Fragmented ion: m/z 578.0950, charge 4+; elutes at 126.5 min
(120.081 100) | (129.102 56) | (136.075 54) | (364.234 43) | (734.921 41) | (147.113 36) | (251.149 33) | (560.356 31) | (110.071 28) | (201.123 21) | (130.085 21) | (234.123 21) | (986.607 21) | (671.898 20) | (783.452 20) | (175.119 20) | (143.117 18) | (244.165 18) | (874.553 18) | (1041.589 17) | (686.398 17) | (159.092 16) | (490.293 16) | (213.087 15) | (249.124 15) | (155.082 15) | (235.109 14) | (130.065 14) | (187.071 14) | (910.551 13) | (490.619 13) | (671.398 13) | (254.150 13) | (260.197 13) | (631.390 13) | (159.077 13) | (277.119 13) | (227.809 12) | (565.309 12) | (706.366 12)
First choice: LHIPVIAPPPSLAEPLKELFK
Est. probability: 0.90
Modified residues: none
Chemical formula: C112H181N25O27
Monoisotopic mass: 2308.3559 Da
Precursor error: -2.2 ppm
Share of listed intensity explained: 49%
Bonds covered: 7 of 20
Source protein: Ankyrin repeat domain-containing protein 11 (Ankrd11, E9Q4F7)
Location: 2466-2486
Organism: Mus musculus
Measured neutral mass: 2308.351 Da
Residues the ladder does not order: L1-H2, P4-V5, I6-A7, P10-F20
Peaks accounted for: y1 +K = 147.11 | y12(2+) = 686.40 | y13(2+) +P = 734.92 | y14(2+) +P = 783.45 | b2 +LH = 251.15 | b3 +I = 364.23 | b5 +PV = 560.36 | y1-H2O = 129.10 | y1-NH3 = 130.09 | SL internal = 201.12 | imm. H = 110.07 | imm. F = 120.08

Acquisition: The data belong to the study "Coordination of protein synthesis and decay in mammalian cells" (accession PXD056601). Origin (species): Mus musculus. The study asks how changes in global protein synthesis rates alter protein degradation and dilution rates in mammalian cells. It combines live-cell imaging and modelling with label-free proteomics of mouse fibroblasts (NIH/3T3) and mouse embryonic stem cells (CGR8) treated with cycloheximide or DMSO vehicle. Enzyme: trypsin. Precursors were fragmented using HCD; instrument: Orbitrap Exploris 480.